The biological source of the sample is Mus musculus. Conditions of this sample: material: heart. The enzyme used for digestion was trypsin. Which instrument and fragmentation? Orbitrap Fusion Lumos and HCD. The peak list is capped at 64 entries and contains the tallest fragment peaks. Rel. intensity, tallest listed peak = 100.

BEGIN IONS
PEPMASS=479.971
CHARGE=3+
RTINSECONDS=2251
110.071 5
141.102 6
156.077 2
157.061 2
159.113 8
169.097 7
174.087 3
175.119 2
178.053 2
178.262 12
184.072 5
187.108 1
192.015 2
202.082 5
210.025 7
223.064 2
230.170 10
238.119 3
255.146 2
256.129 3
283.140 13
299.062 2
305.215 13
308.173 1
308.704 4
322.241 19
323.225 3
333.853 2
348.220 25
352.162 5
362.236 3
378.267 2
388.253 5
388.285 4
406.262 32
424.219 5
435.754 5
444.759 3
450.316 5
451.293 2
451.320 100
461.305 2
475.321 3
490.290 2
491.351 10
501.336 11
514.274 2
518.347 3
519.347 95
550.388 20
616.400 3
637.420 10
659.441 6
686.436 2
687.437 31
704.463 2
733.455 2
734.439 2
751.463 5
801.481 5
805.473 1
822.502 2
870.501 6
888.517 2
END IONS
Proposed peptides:
- (tmtpro)-TLPANSVK(tmtpro): 99%
Modifications: a TMTpro tag on the N-terminus and a TMTpro tag on K8 | Molecular formula: C52[13C]14H114N12[15N]4O18 | Monoisotopic mass: 1436.8848 Da | Share of listed intensity explained: 71% | Taxon: Mus musculus | Measured neutral mass: 1436.891 Da | Order not fixed by the main ion series: none
Assigned peaks:
451.320  y1
550.388  y2
637.420  y3
751.463  y4
822.502  y5
406.262  b1
519.347  b2
616.400  b3
687.437  b4
801.481  b5
888.517  b6
733.455  y4-H2O
734.439  y4-NH3
805.473  y5-NH3
501.336  b2-H2O
870.501  b6-H2O
378.267  a1
491.351  a2
659.441  a4
141.102  int PA-CO
159.113  int SV-CO
169.097  int PA
174.087  int NS-CO
184.072  int NS-H2O
187.108  int SV
202.082  int NS
283.140  int PAN
305.215  tag ion